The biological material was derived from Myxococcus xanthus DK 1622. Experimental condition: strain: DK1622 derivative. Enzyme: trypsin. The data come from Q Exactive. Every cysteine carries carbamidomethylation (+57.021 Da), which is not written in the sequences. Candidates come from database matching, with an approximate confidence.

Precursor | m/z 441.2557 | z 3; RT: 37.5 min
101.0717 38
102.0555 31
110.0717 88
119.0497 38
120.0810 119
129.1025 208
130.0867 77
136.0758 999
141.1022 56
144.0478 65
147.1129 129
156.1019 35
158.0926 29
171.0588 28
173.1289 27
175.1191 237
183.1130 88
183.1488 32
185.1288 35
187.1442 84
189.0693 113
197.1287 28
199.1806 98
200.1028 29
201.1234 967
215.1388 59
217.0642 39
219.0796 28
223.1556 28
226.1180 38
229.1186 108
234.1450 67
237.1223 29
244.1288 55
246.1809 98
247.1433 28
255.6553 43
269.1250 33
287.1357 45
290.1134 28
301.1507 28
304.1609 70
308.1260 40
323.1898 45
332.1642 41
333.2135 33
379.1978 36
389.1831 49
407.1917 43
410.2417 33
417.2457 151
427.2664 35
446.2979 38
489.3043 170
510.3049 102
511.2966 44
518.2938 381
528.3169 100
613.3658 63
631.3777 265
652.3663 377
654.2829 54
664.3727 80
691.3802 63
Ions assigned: 175.1191 (y1); 304.1609 (y2); 417.2457 (y3); 518.2938 (y4); 631.3777 (y5); 427.2664 (b4); 528.3169 (b5); 691.3802 (b6); 158.0926 (y1-NH3); 287.1357 (y2-NH3); 613.3658 (y5-H2O); 141.1022 (b3-H2O++); 410.2417 (b4-NH3); 510.3049 (b5-H2O); 255.6553 (b5-H2O++); 187.1442 (int(LT-CO)); 197.1287 (int(LT-H2O)); 200.1028 (int(AQ)); 215.1388 (int(LT)); 301.1507 (int(AQT)); 101.0717 (imm(Q)); 102.0555 (imm(E)); 136.0758 (imm(Y))
Top candidate: KVAQTYLTLER
How sure: confident
PTMs: none
Calculated monoisotopic mass: 1320.7402 Da
Explained intensity: 44%
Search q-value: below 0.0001
Organism: Myxococcus xanthus
Observed mass: 1320.745 Da
Residues whose order the peaks leave open: K1-Q4